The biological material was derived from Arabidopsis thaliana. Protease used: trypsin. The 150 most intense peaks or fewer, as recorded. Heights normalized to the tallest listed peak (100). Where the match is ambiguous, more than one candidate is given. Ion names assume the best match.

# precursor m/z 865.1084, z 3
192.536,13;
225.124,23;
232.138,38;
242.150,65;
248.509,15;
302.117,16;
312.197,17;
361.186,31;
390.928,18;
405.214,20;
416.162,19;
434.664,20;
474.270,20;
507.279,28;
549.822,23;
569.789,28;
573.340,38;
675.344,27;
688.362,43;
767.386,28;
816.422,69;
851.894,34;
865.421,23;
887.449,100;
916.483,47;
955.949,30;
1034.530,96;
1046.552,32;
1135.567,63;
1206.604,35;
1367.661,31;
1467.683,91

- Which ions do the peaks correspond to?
  225.124 is b(2)-17, 232.138 is y(2), 242.150 is b(2), 361.186 is y(3), 405.214 is b(3), 474.270 is y(4), 507.279 is b(9)^2, 573.340 is y(5), 688.362 is y(6), 816.422 is y(7), 887.449 is y(8), 916.483 is b(8), 1034.530 is y(9), 1135.567 is y(10), 1206.604 is y(11), 1467.683 is y(13)

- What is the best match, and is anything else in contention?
  IQYSKPAQPITC[+57.0215]ATFAQDVLEGR - confident, 99%

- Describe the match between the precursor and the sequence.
  m/z calculated: 865.1075. Resulting error: +1.1 ppm.

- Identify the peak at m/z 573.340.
  m/z: 573.340 | Ion: y(5) | Description: the last 5 residues (VLEGR), charge 1+

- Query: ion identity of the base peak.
  You are looking at y(8) at m/z 887.449, which corresponds to the last 8 residues (AQDVLEGR), charge 1+.

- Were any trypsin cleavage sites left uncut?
  Missed cleavages: none.